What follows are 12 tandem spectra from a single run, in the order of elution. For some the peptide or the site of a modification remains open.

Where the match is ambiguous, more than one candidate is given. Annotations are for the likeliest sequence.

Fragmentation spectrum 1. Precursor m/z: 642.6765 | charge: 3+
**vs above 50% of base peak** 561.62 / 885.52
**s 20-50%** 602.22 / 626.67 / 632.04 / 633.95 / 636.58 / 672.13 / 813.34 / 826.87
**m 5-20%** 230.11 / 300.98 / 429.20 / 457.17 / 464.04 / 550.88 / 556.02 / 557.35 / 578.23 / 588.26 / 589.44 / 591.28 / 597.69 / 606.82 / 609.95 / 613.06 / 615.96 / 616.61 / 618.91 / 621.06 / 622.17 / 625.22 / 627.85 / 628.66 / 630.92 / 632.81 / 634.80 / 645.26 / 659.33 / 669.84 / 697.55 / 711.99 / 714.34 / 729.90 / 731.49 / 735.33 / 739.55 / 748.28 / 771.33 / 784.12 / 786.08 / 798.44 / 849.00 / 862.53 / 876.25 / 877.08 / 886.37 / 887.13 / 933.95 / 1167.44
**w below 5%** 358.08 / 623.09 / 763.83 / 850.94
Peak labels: 300.98 = b1, 429.20 = a3, 457.17 = b3, 556.02 = y6, 578.23 = b10 2+, 588.26 = b4, 606.82 = b11 2+, 625.22 = y7-H2O, 636.58 = precursor-H2O 3+, 645.26 = b5, 669.84 = y15 2+, 714.34 = y8 or b14 2+, 735.33 = y16 2+, 771.33 = y9, 798.44 = b16 2+, 813.34 = y18 2+, 826.87 = b17 2+, 876.25 = b18 2+, 1167.44 = y13-NH3
Top candidate: (tmt)-AGVMGPP(ox)GSRGASGPAGVR (medium)
Precursor neutral mass: 1925.008 Da

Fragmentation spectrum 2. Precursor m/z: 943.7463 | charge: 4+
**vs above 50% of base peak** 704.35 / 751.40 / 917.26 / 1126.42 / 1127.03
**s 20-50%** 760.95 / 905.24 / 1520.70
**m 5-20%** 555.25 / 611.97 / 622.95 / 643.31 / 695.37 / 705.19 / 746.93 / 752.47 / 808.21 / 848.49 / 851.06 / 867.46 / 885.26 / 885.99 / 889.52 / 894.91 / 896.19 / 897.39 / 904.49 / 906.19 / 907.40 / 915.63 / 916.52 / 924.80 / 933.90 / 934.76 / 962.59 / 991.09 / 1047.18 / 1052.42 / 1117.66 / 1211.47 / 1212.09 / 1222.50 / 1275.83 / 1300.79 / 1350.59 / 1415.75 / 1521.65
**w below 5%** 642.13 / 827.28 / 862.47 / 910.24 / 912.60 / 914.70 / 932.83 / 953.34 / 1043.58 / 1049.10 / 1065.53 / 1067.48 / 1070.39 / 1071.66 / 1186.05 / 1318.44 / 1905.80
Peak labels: 555.25 = b10 2+, 643.31 = y4, 704.35 = b13 2+, 751.40 = y19 3+, 760.95 = b14 2+, 808.21 = y21 3+, 827.28 = b7, 851.06 = y22 3+, 885.26 = y13 2+, 933.90 = y14 2+, 962.59 = y15 2+, 991.09 = y16 2+, 1052.42 = b9, 1071.66 = y29 3+, 1117.66 = y19-H2O 2+, 1126.42 = y19 2+, 1211.47 = y21 2+, 1222.50 = b11, 1275.83 = y22 2+, 1350.59 = b12, 1415.75 = b26 2+ or y25-H2O 2+, 1520.70 = b14, 1521.65 = b14 isotope, 1905.80 = b19
Top candidate: (tmt)-GDTGPP(ox)GPQGLQGLP(ox)GTGGPP(ox)GENGK(tmt)P(ox)GEP(ox)GPK(tmt) (very low)
Precursor neutral mass: 3770.956 Da

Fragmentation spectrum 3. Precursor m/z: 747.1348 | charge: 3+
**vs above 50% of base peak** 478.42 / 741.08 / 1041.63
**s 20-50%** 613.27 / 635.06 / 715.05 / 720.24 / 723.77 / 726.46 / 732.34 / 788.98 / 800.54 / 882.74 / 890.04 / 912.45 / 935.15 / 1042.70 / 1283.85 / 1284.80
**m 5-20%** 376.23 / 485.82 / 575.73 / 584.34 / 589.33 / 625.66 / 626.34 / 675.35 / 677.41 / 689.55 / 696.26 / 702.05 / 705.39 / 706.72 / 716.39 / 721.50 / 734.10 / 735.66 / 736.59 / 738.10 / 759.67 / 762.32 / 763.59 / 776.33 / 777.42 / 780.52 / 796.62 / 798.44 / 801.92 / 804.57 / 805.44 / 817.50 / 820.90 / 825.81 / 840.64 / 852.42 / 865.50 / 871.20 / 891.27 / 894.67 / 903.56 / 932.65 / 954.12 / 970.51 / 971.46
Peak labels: 376.23 = y1, 478.42 = b4 2+, 589.33 = y3, 635.06 = b7 2+, 732.34 = b9-H2O 2+ or b9-NH3 2+, 741.08 = b9 2+, 759.67 = y5, 840.64 = b3, 932.65 = b13 2+
Top candidate: (tmt)-RK(tmt)PDIVTPN(deam)GLNVK(tmt) (medium) / (tmt)-RK(tmt)PDIVTPNGLNVK(tmt) selected as M+1 (very low)
The 1 Da shift has two readings: isotope or deamidation.
Precursor neutral mass: 2238.383 Da

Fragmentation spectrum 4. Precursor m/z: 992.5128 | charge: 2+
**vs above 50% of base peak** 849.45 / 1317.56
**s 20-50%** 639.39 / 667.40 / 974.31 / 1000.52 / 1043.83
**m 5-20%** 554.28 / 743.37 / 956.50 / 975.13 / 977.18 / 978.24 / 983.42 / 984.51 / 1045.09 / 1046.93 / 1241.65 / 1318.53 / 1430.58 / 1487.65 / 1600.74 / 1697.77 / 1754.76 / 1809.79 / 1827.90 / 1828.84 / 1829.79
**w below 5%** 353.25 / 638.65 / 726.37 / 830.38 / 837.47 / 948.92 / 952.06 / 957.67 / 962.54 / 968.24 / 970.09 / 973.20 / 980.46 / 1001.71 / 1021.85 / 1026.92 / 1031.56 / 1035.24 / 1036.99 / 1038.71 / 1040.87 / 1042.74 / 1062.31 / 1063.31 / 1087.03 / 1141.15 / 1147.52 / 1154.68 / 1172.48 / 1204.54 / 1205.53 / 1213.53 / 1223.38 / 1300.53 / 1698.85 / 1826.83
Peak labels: 554.28 = b4, 639.39 = a5, 667.40 = b5, 726.37 = y7-NH3, 743.37 = y7, 830.38 = y8, 837.47 = b7, 849.45 = y17 2+, 956.50 = a8, 984.51 = b8, 1000.52 = y10, 1001.71 = y10 isotope, 1147.52 = y11, 1154.68 = b10, 1204.54 = y12, 1205.53 = y12 isotope, 1241.65 = b11, 1300.53 = y13-NH3, 1317.56 = y13, 1318.53 = y13 isotope, 1430.58 = y14, 1487.65 = y15, 1600.74 = y16, 1697.77 = y17, 1698.85 = y17 isotope, 1809.79 = b17
Top candidate: (tmt)-GPP(ox)GLP(ox)GFP(ox)GSP(ox)GPMGIR (low) / (tmt)-GPP(ox)GLP(ox)GFP(ox)GSPGPM(ox)GIR (very low)
The fragments leave the site open.
Precursor neutral mass: 1983.011 Da

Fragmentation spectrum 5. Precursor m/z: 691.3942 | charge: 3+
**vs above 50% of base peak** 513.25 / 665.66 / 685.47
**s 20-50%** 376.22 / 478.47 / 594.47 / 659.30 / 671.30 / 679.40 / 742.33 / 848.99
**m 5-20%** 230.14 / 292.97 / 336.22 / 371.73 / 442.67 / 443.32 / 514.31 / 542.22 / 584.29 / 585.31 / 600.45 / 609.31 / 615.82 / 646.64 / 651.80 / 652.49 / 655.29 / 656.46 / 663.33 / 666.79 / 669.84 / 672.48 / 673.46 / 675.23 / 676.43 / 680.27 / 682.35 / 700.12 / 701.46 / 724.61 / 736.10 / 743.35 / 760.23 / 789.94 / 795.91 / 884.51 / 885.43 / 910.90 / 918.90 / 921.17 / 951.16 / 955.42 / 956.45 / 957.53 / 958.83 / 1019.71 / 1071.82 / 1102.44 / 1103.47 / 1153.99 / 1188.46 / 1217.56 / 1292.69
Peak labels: 336.22 = y4 2+, 371.73 = y5 2+, 376.22 = y1, 443.32 = b6 2+, 513.25 = y2, 542.22 = b3, 584.29 = y3, 594.47 = y9 2+, 600.45 = b9-H2O 2+, 609.31 = b9 2+, 651.80 = y10 2+, 655.29 = b4, 665.66 = b10 2+, 671.30 = y4, 672.48 = y4 isotope, 685.47 = precursor-H2O 3+, 701.46 = b11 2+, 742.33 = y5, 848.99 = b14 2+, 1217.56 = b9
Top candidate: (tmt)-AQIIN(deam)DAFNLASAHK(tmt) (low) / (tmt)-AQIINDAFN(deam)LASAHK(tmt) (very low) / (tmt)-AQ(deam)IINDAFNLASAHK(tmt) (very low) / (tmt)-AQIINDAFNLASAHK(tmt) selected as M+1 (very low)
Precursor neutral mass: 2071.161 Da

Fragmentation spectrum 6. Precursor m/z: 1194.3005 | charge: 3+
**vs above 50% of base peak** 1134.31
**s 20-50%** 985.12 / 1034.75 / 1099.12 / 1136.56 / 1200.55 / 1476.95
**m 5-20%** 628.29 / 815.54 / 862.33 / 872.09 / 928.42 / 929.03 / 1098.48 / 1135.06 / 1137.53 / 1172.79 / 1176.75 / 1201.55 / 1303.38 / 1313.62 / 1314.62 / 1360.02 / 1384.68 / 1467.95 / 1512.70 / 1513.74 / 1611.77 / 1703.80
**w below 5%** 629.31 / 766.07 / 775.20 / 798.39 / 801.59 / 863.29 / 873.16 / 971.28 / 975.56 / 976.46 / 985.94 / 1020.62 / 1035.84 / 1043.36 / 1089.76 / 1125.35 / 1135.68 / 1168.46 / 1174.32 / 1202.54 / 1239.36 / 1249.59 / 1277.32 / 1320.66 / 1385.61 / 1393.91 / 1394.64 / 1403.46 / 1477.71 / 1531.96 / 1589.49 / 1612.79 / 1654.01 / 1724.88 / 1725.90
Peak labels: 628.29 = y5, 629.31 = y5 isotope, 766.07 = b13 2+, 815.54 = b14 2+, 862.33 = y7, 863.29 = y7 isotope, 872.09 = b15 2+, 928.42 = b16 2+, 975.56 = y8, 985.12 = b17 2+, 1034.75 = b18 2+, 1098.48 = b19 2+, 1134.31 = b20 2+, 1200.55 = y10, 1303.38 = b23 2+, 1313.62 = y11, 1314.62 = y11 isotope, 1360.02 = b24 2+, 1384.68 = y12, 1385.61 = y12 isotope, 1403.46 = b25 2+, 1476.95 = b26 2+, 1512.70 = y13, 1589.49 = b28 2+, 1654.01 = b29 2+, 1703.80 = b30 2+, 1724.88 = y15, 1725.90 = y15 isotope
Top candidate: (tmt)-C(cam)TATNAAGTTQSHVLLLVQALPQISM(ox)PQEVR selected as M+1 (fairly high)
Chemical formula: C150[13C]4H260N43[15N]O49S2; Calculated mass: 3578.8752 Da; Precursor neutral mass: 3579.880 Da (M+1 peak)

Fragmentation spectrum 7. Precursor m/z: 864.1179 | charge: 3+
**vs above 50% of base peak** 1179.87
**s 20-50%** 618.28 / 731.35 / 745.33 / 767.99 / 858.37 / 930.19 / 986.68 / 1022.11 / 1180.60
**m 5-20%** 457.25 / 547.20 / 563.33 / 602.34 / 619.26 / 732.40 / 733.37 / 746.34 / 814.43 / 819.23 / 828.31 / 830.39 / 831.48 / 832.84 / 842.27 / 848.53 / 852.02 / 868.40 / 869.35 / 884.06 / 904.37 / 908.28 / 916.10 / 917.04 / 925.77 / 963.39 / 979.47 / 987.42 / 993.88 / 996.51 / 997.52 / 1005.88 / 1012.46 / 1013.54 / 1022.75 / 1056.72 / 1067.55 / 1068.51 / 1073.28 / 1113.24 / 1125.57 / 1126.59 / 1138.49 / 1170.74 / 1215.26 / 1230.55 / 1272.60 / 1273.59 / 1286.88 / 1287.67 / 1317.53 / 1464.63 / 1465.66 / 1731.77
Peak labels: 457.25 = b2, 547.20 = y5, 563.33 = b8 2+, 618.28 = y6, 619.26 = y6 isotope, 731.35 = y7, 732.40 = y7 isotope, 745.33 = b4, 746.34 = b4 isotope, 830.39 = a5, 858.37 = b5, 868.40 = y8, 869.35 = y8 isotope, 930.19 = b14 2+, 979.47 = y9-NH3, 986.68 = b15 2+, 987.42 = y18 2+, 996.51 = y9, 997.52 = y9 isotope, 1012.46 = b7, 1022.11 = b16 2+, 1056.72 = b17-H2O 2+, 1067.55 = y10, 1068.51 = y10 isotope, 1113.24 = b18-H2O 2+, 1125.57 = b8, 1126.59 = b8 isotope, 1170.74 = b19-H2O 2+, 1179.87 = b19 2+, 1230.55 = y11, 1272.60 = b9, 1273.59 = b9 isotope, 1317.53 = y12, 1464.63 = y13, 1465.66 = y13 isotope, 1731.77 = y16
Top candidate: (tmt)-QVC(cam)QLPGLFSYAQHIASIDGR selected as M+1 (fairly high)
Chemical formula: C112[13C]4H182N31[15N]O33S; Calculated mass: 2588.3372 Da; Precursor neutral mass: 2589.332 Da (M+1 peak)

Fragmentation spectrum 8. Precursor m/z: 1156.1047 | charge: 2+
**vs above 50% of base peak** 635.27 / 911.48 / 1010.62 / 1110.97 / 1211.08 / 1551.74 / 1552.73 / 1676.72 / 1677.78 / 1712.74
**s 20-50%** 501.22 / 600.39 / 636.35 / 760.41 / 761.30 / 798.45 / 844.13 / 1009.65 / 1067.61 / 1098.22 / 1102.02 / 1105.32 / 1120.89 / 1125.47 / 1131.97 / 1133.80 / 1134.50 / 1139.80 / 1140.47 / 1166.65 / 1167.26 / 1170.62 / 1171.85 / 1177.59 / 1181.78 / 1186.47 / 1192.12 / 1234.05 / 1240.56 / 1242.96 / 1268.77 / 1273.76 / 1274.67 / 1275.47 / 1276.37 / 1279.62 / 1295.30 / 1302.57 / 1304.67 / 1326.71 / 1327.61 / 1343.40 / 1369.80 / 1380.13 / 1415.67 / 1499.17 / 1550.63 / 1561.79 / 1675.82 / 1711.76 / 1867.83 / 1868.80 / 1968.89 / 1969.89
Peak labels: 501.22 = b3, 600.39 = b4, 635.27 = y5, 760.41 = b5, 761.30 = b5 isotope, 1125.47 = y9, 1186.47 = b9, 1326.71 = y11, 1327.61 = y11 isotope, 1551.74 = y13, 1552.73 = y13 isotope, 1561.79 = b12, 1676.72 = b13, 1677.78 = b13 isotope, 1711.76 = y14, 1867.83 = y16, 1868.80 = y16 isotope, 1968.89 = y17, 1969.89 = y17 isotope
Top candidate: (tmt)-LTGVC(cam)PQSNVQ(deam)FDFLTVR (fairly high)
Chemical formula: C100[13C]4H164N25[15N]O31S; Calculated mass: 2310.1881 Da; Error: +2.9 ppm; Precursor neutral mass: 2310.195 Da

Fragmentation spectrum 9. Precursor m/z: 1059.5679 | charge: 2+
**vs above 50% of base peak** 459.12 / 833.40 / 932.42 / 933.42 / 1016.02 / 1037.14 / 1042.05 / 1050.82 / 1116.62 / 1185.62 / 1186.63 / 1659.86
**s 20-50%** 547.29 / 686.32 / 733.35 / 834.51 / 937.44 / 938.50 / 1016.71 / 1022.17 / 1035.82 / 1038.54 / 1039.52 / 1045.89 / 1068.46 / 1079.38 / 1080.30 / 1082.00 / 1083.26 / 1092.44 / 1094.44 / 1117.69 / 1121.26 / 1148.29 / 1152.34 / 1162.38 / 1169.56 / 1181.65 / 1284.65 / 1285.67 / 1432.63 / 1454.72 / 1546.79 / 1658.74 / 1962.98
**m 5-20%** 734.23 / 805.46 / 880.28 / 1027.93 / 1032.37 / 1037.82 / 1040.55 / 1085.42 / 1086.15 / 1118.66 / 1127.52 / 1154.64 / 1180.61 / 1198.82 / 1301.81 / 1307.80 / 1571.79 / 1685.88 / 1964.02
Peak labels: none
Top candidate: none found
Precursor neutral mass: 2117.121 Da

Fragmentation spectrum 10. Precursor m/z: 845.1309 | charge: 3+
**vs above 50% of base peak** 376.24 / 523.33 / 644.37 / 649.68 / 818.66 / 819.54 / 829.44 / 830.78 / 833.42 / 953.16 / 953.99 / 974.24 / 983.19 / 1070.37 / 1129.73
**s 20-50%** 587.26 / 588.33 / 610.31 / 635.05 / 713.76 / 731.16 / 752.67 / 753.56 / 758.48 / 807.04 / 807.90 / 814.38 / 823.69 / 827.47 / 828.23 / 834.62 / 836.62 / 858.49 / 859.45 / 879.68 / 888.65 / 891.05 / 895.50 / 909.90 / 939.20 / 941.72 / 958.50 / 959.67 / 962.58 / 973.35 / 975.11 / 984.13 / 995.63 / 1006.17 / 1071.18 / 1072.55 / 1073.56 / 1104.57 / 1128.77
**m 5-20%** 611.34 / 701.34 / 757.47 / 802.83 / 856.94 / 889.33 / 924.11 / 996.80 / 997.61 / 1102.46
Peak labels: 376.24 = y1, 523.33 = y2, 588.33 = b4, 610.31 = y3, 611.34 = y3 isotope, 635.05 = b11 2+, 701.34 = b5, 731.16 = y10 2+, 757.47 = y4, 758.48 = b6, 858.49 = y5, 888.65 = y13 2+, 889.33 = b15 2+, 958.50 = b8, 962.58 = b16 2+, 973.35 = y15 2+, 1006.17 = b17 2+, 1072.55 = b9, 1102.46 = y7
Top candidate: (tmt)-TSAVLGSINPVYN(deam)ETFSFK(tmt) (low) / (tmt)-TSAVLGSINPVYNETFSFK(tmt) selected as M+1 (very low)
Precursor neutral mass: 2532.371 Da

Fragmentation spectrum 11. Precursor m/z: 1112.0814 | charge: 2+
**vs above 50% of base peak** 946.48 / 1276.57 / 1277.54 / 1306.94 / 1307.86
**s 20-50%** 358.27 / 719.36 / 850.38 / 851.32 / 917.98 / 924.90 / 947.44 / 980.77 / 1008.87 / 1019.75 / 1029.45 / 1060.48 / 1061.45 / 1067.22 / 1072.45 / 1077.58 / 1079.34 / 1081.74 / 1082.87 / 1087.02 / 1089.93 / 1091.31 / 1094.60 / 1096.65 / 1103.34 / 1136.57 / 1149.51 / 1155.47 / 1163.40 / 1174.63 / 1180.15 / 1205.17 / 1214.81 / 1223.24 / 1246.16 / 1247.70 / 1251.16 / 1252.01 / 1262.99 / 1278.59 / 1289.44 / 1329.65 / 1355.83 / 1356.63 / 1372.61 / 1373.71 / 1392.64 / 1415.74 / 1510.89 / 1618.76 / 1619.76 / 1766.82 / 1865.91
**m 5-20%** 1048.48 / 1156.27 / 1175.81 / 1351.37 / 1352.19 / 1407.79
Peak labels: 358.27 = b1, 850.38 = y7, 851.32 = y7 isotope, 946.48 = b6, 947.44 = b6 isotope, 1048.48 = y9, 1103.34 = precursor-H2O 2+, 1277.54 = y12, 1278.59 = y12 isotope, 1373.71 = b11, 1392.64 = y13, 1619.76 = y15, 1766.82 = y16, 1865.91 = y17
Top candidate: (tmt)-QVFNLDN(deam)GGPTPGLNFFR (low) / (tmt)-QVFN(deam)LDNGGPTPGLNFFR (very low) / (tmt)-QVFNLDNGGPTPGLNFFR selected as M+1 (very low)
The 1 Da shift has two readings: isotope or deamidation.
Precursor neutral mass: 2222.148 Da

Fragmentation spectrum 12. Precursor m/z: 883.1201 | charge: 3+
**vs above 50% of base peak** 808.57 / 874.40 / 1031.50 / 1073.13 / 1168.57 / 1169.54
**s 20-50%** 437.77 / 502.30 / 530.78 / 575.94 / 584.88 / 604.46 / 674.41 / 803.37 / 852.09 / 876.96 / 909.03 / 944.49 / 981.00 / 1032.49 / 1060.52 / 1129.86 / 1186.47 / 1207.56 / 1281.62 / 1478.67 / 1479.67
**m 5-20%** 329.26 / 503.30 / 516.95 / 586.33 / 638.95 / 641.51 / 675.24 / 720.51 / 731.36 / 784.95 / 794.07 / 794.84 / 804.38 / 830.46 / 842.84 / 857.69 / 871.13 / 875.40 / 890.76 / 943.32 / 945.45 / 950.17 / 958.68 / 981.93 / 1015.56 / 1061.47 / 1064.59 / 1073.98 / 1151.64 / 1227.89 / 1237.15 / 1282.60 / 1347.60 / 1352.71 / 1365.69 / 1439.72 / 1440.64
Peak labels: 502.30 = y4, 584.88 = y10 2+, 604.46 = b9 2+ or b4, 641.51 = y11 2+, 674.41 = b11-H2O 2+, 720.51 = y13 2+, 731.36 = y6, 784.95 = y14-H2O 2+, 794.07 = y14 2+, 803.37 = b6, 804.38 = b6 isotope, 808.57 = b13 2+, 830.46 = y7, 842.84 = b14-H2O 2+, 852.09 = b14 2+, 874.40 = b7, 875.40 = b7 isotope, 876.96 = precursor-H2O 3+, 909.03 = b15 2+, 944.49 = y8, 945.45 = y8 isotope, 958.68 = b16 2+, 1015.56 = b17 2+, 1031.50 = y9, 1032.49 = y9 isotope, 1060.52 = b8, 1061.47 = b8 isotope, 1073.13 = b18 2+, 1129.86 = b19 2+, 1151.64 = y21 2+ or y10-NH3, 1168.57 = y10, 1169.54 = y10 isotope, 1186.47 = b20 2+, 1207.56 = b9, 1281.62 = y11, 1282.60 = y11 isotope, 1347.60 = b11-H2O, 1352.71 = y12, 1365.69 = b11, 1439.72 = y13, 1440.64 = y13 isotope, 1478.67 = b12, 1479.67 = b12 isotope
Top candidate: (tmt)-DSATAQAWFSAIHSNVNDLLTR selected as M+1 (fairly high)
Chemical formula: C113[13C]4H181N32[15N]O37; Calculated mass: 2645.3401 Da; Precursor neutral mass: 2646.338 Da (M+1 peak)

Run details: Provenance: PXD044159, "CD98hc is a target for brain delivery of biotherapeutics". Organism(s): Homo sapiens. Digestion enzyme: trypsin. Data were collected with CID fragmentation on Orbitrap Fusion. Fragment m/z values are accurate only to about 0.5.